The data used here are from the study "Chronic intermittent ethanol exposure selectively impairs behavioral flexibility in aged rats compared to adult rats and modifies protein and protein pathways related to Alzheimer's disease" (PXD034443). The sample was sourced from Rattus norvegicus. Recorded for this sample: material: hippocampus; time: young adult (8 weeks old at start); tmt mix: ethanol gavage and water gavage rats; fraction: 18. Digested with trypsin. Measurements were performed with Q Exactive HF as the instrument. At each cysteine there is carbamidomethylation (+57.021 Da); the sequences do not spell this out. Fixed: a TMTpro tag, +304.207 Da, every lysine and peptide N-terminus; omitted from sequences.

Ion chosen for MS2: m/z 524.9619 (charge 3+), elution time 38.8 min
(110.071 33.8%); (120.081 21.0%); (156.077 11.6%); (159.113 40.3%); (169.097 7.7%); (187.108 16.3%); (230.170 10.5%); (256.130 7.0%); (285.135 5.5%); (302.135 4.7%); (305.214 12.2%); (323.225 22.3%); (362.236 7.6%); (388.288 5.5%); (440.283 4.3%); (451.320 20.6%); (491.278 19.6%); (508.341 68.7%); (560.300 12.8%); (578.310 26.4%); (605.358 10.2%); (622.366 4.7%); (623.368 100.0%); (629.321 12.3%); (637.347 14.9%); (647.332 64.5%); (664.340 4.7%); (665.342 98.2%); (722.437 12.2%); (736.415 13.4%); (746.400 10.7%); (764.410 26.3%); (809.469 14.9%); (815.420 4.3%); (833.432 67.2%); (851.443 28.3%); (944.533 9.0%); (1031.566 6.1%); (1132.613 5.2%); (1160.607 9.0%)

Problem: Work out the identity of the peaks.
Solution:
* 451.32 = y1 +K
* 508.34 = y2 +G
* 623.37 = y3 +D
* 722.44 = y4 +V
* 809.47 = y5 +S
* 362.24 = b1 +G
* 491.28 = b2 +E
* 578.31 = b3 +S
* 665.34 = b4 +S
* 764.41 = b5 +V
* 851.44 = b6 +S
* 605.36 = y3-H2O
* 560.30 = b3-H2O
* 647.33 = b4-H2O
* 746.40 = b5-H2O
* 833.43 = b6-H2O
* 637.35 = a4
* 736.42 = a5
* 159.11 = internal-SV-CO
* 169.10 = internal-SV-H2O
* 187.11 = internal-SV
* 302.14 = internal-SVD
* 305.21 = whole tag

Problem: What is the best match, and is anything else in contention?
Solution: GESSVSVDGK
Estimated confidence: 99%